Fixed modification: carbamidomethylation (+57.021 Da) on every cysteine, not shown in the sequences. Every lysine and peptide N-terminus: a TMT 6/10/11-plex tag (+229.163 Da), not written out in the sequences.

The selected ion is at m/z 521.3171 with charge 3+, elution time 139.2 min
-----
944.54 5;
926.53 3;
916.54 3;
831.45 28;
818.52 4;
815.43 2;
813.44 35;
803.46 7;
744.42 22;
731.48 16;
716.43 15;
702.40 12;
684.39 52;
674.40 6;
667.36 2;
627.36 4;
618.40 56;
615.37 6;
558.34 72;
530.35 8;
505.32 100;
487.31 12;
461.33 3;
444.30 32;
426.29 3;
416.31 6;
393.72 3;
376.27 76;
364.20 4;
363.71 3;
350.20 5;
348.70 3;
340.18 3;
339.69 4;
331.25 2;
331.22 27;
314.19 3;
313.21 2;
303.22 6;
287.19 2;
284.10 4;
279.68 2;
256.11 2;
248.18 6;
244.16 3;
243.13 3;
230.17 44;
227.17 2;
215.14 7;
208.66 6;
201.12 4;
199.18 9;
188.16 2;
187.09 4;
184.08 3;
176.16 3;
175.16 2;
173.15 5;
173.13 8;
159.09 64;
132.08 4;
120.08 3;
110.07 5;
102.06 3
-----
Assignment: TINWSLLEK
Estimated confidence: 99%
Other possibilities: none in contention
Modifications: only the fixed ones; Elemental formula: C67[13C]8H122N14[15N]2O19; Protein: Protein kinase C delta type (Prkcd, P28867); Protein positions: 603-611; Protein's organism: Mus musculus; Residues whose order the peaks leave open: none
Peak annotations:
m/z 505.32: y2+
m/z 376.27: y1+
m/z 558.34: b3+
m/z 159.09: Imm-W
m/z 618.40: y3+
m/z 230.17: whole tag
m/z 813.44: b5-H2O+
m/z 444.30: b2+
m/z 831.45: b5+
m/z 331.22: b1+
m/z 744.42: b4+
m/z 731.48: y4+
m/z 716.43: a4+
m/z 487.31: y2-H2O+
m/z 199.18: LL-CO internal
m/z 530.35: a3+
m/z 173.13: SL-CO internal
m/z 803.46: a5+
m/z 215.14: LE-CO internal
m/z 303.22: a1+
m/z 416.31: a2+
m/z 944.54: b6+
m/z 818.52: y5+
m/z 201.12: SL internal
m/z 243.13: LE internal
m/z 926.53: b6-H2O+
m/z 244.16: y2-H2O++
m/z 426.29: b2-H2O+
m/z 102.06: Imm-E
m/z 916.54: a6+
m/z 227.17: LL internal

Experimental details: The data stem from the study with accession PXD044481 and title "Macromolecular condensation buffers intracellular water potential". Origin (species): Mus musculus. Experimental condition: material: primary lung fibroblasts; tmt channels: control, hypoosmotic, hyperosmotic, low temperature, high temperature (duplicates) mixed in one run. The proteins were cleaved with trypsin. MS/MS on Q Exactive, fragmentation by HCD.